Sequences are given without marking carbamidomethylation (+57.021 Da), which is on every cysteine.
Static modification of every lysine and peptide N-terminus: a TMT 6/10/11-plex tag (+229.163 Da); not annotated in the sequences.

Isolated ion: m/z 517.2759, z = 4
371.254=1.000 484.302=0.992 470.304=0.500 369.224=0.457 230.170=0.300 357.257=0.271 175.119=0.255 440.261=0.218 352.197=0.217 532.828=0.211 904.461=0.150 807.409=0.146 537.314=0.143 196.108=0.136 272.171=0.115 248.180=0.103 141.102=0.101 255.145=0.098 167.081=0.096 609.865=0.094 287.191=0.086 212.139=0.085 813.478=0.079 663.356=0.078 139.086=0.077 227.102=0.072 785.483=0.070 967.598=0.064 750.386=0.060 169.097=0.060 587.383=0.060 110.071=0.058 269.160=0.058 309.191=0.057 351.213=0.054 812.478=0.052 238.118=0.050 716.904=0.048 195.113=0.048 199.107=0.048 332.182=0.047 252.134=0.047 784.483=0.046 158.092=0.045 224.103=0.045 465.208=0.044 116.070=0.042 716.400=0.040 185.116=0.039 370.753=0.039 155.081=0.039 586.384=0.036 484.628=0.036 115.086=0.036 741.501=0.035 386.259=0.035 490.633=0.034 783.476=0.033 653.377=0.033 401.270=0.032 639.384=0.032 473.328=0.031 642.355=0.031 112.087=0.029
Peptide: GPKPEPPGSGS(+79.97)PAPPR
Probability correct: 98%
Formula: C83[13C]8H147N22[15N]2O28P
Error: -0.9 ppm
Bonds covered: 11 of 15
Species: Homo sapiens
Observed mass: 2065.074 Da
Identified fragments: 371.254 [b3++], 484.302 [b5++], 369.224 [y3], 230.170 [whole tag], 175.119 [y1], 440.261 [y4], 352.197 [y3-NH3], 532.828 [b6++], 904.461 [y10-H3PO4], 807.409 [y9-H3PO4], 537.314 [y5], 272.171 [y2], 141.102 [int. PA-CO], 255.145 [y2-NH3], 609.865 [b8++], 287.191 [b1], 663.356 [y7-H3PO4], 227.102 [int. PE], 967.598 [b5], 750.386 [y8-H3PO4], 169.097 [int. PA], 269.160 [y5++], 351.213 [y3-H2O], 716.904 [b11-H3PO4++ 13C], 195.113 [int. PP], 199.107 [int. PE-CO], 332.182 [y7-H3PO4++], 252.134 [int. PPG], 158.092 [y1-NH3], 716.400 [b11-H3PO4++], 185.116 [y3++], 155.081 [int. PG], 741.501 [b3], 653.377 [b9++], 112.087 [imm. R-NH3]

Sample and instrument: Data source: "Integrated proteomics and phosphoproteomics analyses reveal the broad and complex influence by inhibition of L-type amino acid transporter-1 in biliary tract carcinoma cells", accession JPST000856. The sample originates from Homo sapiens. Experimental condition: strain: HuCCT1; material: biliary tract cancer cells; extract: IMAC phosphopeptide enrichment. Digest: trypsin. Mass spectrometer: Q Exactive.